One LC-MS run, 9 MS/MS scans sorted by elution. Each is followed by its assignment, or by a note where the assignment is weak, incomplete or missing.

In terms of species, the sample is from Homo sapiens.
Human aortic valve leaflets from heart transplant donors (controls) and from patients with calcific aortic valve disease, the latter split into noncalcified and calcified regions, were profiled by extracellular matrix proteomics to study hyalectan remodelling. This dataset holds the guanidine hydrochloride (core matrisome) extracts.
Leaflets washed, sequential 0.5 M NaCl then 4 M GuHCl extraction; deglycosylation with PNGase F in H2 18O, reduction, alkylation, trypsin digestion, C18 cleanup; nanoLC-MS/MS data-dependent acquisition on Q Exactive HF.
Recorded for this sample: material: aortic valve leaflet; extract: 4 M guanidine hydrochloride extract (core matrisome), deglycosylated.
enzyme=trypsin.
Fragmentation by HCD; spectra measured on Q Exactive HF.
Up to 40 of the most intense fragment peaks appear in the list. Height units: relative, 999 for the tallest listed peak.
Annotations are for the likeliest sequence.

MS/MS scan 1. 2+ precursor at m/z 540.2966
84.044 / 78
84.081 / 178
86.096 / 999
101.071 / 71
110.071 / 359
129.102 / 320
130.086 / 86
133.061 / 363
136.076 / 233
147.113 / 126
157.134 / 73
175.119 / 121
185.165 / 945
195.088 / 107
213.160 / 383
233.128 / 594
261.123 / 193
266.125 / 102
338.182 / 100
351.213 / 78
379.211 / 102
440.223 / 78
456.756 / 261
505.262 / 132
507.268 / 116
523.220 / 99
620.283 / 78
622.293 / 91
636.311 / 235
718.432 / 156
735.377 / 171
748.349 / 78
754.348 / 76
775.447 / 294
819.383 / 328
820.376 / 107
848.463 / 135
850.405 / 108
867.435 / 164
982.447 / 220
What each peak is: y1 = 133.061; y7 = 754.348; y8 = 867.435; b2 = 213.160; b8 = 848.463; y8-NH3 = 850.405; a2 = 185.165; int. HQ = 266.125; int. LGAH = 379.211; immonium E-H2O = 84.044; immonium L/I = 86.096; immonium Q = 101.071; immonium H = 110.071
Top hit: VILGAHQEVN
Confidence in the match: 75%
Precursor neutral mass: 1078.579 Da

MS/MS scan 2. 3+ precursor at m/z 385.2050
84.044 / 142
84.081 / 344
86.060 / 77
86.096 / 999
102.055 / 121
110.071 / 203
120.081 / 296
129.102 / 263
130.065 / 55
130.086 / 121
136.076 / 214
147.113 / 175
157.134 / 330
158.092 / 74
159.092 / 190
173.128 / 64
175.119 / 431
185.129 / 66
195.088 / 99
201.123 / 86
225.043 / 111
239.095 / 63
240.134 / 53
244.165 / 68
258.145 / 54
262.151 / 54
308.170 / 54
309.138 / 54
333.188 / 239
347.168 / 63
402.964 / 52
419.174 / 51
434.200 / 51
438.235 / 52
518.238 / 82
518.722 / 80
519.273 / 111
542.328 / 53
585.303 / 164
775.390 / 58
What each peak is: y1 = 175.119; y2 = 262.151; y3 = 333.188; y4 = 519.273; b2 = 258.145; y1-NH3 = 158.092; b2-H2O = 240.134; a1 = 102.055; immonium E-H2O = 84.044; immonium K-NH3 = 84.081; immonium L/I = 86.096; immonium Y = 136.076; immonium W = 159.092
Top hit: EKYLTWASR
Confidence in the match: 85%
Mods: none; Precursor neutral mass: 1152.593 Da

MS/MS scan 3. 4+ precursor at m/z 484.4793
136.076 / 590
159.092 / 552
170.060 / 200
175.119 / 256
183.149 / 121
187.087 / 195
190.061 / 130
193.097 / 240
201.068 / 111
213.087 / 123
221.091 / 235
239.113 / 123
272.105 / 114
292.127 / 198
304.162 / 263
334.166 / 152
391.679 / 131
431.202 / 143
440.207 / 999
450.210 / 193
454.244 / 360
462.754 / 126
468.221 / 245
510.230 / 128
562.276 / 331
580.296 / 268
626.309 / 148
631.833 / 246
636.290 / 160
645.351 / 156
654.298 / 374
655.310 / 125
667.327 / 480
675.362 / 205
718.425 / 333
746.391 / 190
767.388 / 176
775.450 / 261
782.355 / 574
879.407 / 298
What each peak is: y1 = 175.119; y5 = 580.296; y6 = 667.327; y6++ = 334.166; y7 = 782.355; y7++ = 391.679; y8 = 879.407; y8++ = 440.207; b2 = 239.113; b5 = 468.221; b6 = 654.298; b7 = 767.388; y8-H2O++ = 431.202; y10-H2O++ = 510.230; b5-H2O = 450.210; b6-H2O = 636.290; a6 = 626.309; int. PN(deam) = 213.087; immonium W = 159.092
Top hit: HTASAWLMSAPN(deam)SGPHNR
Confidence in the match: 99%
Mods: deamidation on N12; Precursor neutral mass: 1933.888 Da

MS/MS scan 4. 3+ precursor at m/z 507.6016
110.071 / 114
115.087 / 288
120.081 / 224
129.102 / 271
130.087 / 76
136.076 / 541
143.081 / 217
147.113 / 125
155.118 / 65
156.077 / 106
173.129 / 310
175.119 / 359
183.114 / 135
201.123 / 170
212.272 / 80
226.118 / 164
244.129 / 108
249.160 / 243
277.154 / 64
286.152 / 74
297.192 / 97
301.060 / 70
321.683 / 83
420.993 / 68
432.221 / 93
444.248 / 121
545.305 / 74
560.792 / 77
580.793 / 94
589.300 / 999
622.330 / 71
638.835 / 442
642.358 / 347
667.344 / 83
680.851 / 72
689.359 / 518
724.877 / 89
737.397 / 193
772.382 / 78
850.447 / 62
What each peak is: y1 = 147.113; b3 = 244.129; b8 = 689.359; y1-H2O = 129.102; y1-NH3 = 130.087; y2-NH3 = 201.123; b3-H2O = 226.118
Top hit: ATAASLSSRIESEAK
Confidence in the match: 30%
Other contenders: AAQAELDITM(ox)ATLR isolated at M+1 (10%)
More than one sequence is compatible with the scan.
Precursor neutral mass: 1519.783 Da

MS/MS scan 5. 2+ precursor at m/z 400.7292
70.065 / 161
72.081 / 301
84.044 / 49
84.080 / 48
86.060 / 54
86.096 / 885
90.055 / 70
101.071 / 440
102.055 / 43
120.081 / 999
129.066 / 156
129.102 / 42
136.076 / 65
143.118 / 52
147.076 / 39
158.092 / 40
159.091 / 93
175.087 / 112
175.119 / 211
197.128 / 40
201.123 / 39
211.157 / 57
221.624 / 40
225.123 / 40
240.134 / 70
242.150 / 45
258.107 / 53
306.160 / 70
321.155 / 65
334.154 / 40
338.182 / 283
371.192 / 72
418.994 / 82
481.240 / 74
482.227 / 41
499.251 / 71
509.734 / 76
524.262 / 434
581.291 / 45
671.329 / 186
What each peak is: y1 = 90.055; b2 = 242.150; b3 = 371.192; b4 = 499.251; b2-NH3 = 225.123; b4-H2O = 481.240; b4-NH3 = 482.227; b5-NH3 = 581.291; a1 = 101.071; immonium V = 72.081; immonium E-H2O = 84.044; immonium L/I = 86.096; immonium E = 102.055
Top hit: QLEQVIA
Confidence in the match: 35%
Precursor neutral mass: 799.444 Da

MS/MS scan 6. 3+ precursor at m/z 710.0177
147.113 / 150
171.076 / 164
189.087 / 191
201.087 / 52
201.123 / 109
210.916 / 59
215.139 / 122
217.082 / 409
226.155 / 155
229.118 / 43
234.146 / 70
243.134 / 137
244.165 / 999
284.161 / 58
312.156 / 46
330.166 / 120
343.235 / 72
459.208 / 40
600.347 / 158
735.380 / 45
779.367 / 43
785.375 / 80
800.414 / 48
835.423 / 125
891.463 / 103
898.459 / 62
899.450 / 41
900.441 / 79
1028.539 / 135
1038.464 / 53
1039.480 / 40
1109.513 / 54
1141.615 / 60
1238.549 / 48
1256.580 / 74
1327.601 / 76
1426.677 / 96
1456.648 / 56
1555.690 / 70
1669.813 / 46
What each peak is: y1 = 147.113; y2 = 244.165; y3 = 343.235; y8 = 891.463; y9 = 1028.539; y10 = 1141.615; y13++ = 735.380; y15 = 1669.813; y15++ = 835.423; b2 = 217.082; b3 = 330.166; b4 = 459.208; y2-H2O = 226.155; b3-H2O = 312.156; a2 = 189.087; int. EA = 201.087; int. DL-CO = 201.123; int. LE-CO = 215.139; int. DL = 229.118; int. LE = 243.134
Top hit: TDLEAENDVLHC(cam)VAFAVPK
Confidence in the match: 99%
Mods: carbamidomethylation on C12; Precursor neutral mass: 2127.031 Da

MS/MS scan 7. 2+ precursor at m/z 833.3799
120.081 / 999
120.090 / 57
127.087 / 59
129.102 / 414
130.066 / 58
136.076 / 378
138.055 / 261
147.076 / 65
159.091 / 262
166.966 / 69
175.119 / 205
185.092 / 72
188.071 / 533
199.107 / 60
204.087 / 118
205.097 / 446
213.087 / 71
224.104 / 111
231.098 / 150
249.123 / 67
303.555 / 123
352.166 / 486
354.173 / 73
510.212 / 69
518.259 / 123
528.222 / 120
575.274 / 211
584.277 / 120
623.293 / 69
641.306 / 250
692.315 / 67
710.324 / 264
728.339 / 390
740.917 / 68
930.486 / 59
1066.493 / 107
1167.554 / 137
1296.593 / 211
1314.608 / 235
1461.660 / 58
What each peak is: y1 = 205.097; y2 = 352.166; b5 = 528.222; b6 = 641.306; b7 = 728.339; b13 = 1314.608; b14 = 1461.660; b5-H2O = 510.212; b6-H2O = 623.293; b7-H2O = 710.324; b11-H2O = 1066.493; b12-H2O = 1167.554; b12-H2O++ = 584.277; b13-H2O = 1296.593; int. SP = 185.092; int. PT = 199.107; int. TE-H2O = 213.087; int. TE = 231.098; immonium F = 120.081; immonium W = 159.091
Top hit: EGFGHLSPTGTTEFW
Confidence in the match: 90%
Mods: none; Precursor neutral mass: 1664.745 Da

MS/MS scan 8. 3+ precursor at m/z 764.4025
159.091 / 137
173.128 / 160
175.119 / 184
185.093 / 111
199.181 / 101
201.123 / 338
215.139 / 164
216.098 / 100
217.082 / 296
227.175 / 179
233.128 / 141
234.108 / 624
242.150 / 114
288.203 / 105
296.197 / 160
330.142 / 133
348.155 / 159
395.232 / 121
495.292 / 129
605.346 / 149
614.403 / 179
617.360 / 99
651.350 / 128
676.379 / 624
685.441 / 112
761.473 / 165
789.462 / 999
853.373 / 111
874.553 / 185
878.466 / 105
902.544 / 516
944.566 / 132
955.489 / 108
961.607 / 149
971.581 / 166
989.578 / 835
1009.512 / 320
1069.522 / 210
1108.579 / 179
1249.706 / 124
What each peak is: y2 = 234.108; b5 = 605.346; b6 = 676.379; b7 = 789.462; b7++ = 395.232; b8 = 902.544; b9 = 989.578; b9++ = 495.292; b11 = 1249.706; y2-H2O = 216.098; y2-NH3 = 217.082; a8 = 874.553; int. LS-CO = 173.128; int. SP = 185.093; int. LL-CO = 199.181; int. LS = 201.123; int. TI = 215.139; int. LL = 227.175; int. SPY-H2O = 330.142; int. SPY = 348.155
Top hit: RYTIAALLSPYSYSTTAVVTN
Confidence in the match: 90%
Mods: none; Precursor neutral mass: 2290.186 Da

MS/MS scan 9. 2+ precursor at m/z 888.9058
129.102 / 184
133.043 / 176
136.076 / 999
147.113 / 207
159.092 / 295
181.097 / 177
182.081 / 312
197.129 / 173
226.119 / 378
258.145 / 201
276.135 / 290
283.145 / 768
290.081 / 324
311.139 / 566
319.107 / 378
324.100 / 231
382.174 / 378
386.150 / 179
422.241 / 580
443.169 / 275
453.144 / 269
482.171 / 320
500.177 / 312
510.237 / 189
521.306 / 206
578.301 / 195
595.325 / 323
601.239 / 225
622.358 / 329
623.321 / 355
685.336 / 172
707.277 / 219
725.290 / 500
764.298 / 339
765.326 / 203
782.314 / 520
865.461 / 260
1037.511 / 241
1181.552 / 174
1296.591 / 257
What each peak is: y1 = 182.081; y4 = 500.177; y6 = 725.290; y7 = 782.314; b2 = 311.139; b3 = 382.174; b5 = 510.237; b6 = 623.321; y4-H2O = 482.171; y6-H2O = 707.277; y7-H2O = 764.298; a2 = 283.145; a6 = 595.325; int. PQ = 226.119; int. C(cam)GT = 319.107; int. PQC(cam) = 386.150; int. GPQC(cam) = 443.169; immonium C(cam) = 133.043; immonium Y = 136.076; immonium W = 159.092
Top hit: FYAAGLVSWGPQC(cam)GTY
Confidence in the match: 99%
Mods: carbamidomethylation on C13; Precursor neutral mass: 1775.797 Da